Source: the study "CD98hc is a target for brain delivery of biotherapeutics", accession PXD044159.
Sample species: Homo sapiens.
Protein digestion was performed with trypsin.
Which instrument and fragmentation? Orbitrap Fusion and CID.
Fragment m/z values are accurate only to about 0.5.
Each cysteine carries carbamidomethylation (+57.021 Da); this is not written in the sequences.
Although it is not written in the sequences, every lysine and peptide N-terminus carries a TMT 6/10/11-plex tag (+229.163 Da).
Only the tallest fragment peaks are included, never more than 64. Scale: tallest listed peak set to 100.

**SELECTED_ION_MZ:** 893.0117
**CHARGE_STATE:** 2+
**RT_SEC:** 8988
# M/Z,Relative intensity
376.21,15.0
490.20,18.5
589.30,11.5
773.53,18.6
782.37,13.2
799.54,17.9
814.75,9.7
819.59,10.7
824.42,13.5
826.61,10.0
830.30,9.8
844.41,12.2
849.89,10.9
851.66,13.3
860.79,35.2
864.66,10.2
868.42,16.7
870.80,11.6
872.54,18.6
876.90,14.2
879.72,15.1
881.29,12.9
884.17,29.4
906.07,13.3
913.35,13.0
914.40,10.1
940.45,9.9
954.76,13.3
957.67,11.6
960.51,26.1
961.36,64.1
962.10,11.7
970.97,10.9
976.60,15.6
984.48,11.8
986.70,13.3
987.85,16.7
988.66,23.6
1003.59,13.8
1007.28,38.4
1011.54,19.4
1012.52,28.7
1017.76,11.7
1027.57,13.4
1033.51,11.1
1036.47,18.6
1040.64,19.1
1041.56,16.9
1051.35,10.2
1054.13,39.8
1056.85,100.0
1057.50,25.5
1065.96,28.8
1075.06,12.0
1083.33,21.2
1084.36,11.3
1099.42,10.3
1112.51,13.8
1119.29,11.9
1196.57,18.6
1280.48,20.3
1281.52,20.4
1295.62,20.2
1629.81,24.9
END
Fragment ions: y1 +K 376.21 | y2 +N 490.20 | y3 +V 589.30 | y5 +AL 773.53 | y6 +V 872.54 | y7 +M 1003.59 | y9 +NY 1280.48 | b4 782.37 | b5 +M 913.35 | b6 +V 1012.52 | b7 +A 1083.33 | b8 +L 1196.57 | b9 +V 1295.62 | parent-H2O^2 884.17 | b7 13C 1084.36 | y9 13C 1281.52
Putative peptide: FQNYMVALVNK [99%]
Mods: only the fixed ones; Chemical formula: C77[13C]8H135N17[15N]2O20S; Explained intensity: 24%; Bonds covered: 8 of 10; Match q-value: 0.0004; Protein: Autophagy-related protein 9A (ATG9A, Q7Z3C6); Measured neutral mass: 1784.009 Da